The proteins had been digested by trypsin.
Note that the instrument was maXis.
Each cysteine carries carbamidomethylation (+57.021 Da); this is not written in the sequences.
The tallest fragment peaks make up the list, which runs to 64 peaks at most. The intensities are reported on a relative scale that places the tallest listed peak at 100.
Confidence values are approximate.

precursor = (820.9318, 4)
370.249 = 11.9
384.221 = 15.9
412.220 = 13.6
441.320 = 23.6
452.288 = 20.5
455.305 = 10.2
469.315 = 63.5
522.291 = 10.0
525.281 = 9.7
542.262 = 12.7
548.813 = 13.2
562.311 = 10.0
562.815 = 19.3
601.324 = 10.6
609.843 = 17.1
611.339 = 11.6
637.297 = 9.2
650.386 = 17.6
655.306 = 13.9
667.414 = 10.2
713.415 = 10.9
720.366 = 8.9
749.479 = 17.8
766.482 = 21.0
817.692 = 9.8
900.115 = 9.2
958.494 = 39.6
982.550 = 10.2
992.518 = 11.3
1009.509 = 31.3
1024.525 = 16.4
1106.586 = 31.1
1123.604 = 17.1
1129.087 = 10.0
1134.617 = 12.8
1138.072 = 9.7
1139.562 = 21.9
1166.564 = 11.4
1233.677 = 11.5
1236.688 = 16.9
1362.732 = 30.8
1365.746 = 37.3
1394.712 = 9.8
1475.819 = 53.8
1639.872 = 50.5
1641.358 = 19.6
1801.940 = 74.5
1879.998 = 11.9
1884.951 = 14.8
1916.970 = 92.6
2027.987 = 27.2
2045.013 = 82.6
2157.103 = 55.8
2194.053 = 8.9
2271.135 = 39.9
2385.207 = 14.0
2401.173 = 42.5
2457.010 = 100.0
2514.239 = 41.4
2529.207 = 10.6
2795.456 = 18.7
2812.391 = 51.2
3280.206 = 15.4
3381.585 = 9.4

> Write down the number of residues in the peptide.
The peptide has 27 residues.

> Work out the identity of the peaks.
{"522.29": "y4", "650.39": "y5 +K", "1134.62": "y9", "1233.68": "y10 +V", "1362.73": "y11 +E", "1475.82": "y12 +L", "1801.94": "y14 +YY", "601.32": "y14 3+", "958.49": "y15 2+ +N", "2045.01": "y16 +E", "2401.17": "y19 +ENL", "2812.39": "y23", "469.32": "b4", "667.41": "b6 +PT", "766.48": "b7 +V", "1123.60": "b10 +NEN", "562.31": "b10 2+", "1236.69": "b11 +L", "1365.75": "b12 +E", "1024.53": "b17 2+", "2027.99": "y16-NH3", "452.29": "b4-NH3", "1106.59": "b10-NH3", "609.84": "b11-H2O 2+", "441.32": "a4", "412.22": "internal PTVN", "655.31": "internal PTVNEN"}

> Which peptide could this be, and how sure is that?
LKNIPTVNENLENYYLEVNQLEKFDIK (prob. 99%)

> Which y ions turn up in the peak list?
y4, y5, y9, y10, y11, y12, y14, y15, y16, y19 and y23.

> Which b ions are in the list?
b4, b6, b7, b10, b11, b12 and b17.